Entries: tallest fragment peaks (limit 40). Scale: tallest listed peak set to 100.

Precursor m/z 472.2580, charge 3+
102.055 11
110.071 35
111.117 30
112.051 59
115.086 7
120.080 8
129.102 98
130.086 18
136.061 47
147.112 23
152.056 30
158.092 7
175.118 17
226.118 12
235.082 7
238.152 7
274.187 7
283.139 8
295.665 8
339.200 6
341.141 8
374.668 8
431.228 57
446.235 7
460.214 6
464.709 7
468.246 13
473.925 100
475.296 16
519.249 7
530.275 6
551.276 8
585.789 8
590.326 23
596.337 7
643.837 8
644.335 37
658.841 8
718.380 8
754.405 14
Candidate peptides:
#1 KPQIETGADATRK, probability 99%
Modifications: none; Error: -3.8 ppm; Share of listed intensity explained: 37%; Backbone bonds with an ion: 7 of 12; Protein match: DNA-directed RNA polymerase subunit alpha (rpoA, B8H4F8); Protein positions: 14-26; Protein's organism: Caulobacter vibrioides
Explained peaks:
102.055 11 Imm-E
110.071 35 ?
111.117 30 ?
112.051 59 ?
115.086 7 ?
120.080 8 ?
129.102 98 y1-H2O
130.086 18 y1-NH3
136.061 47 ?
147.112 23 y1
152.056 30 ?
158.092 7 ?
175.118 17 ?
226.118 12 ?
235.082 7 ?
238.152 7 y4^2
274.187 7 ?
283.139 8 ?
295.665 8 y5^2
339.200 6 int(PQI)
341.141 8 ?
374.668 8 ?
431.228 57 ?
446.235 7 ?
460.214 6 ?
464.709 7 ?
468.246 13 int(PQIE)
473.925 100 ?
475.296 16 y4
519.249 7 ?
530.275 6 ?
551.276 8 ?
585.789 8 ?
590.326 23 y5
596.337 7 b5
643.837 8 y12^2
644.335 37 y6-NH3
658.841 8 ?
718.380 8 y7
754.405 14 b7

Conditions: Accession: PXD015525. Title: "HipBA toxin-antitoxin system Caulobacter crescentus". The sample was taken from Caulobacter vibrioides NA1000. Conditions of this sample: strain: NA1000; material: cells; genotype: wild type; time: exponential phase; medium: PYE; extract: SCX fraction, IMAC phosphopeptide enrichment. enzyme=trypsin. Spectra from Q Exactive, fragmentation method HCD.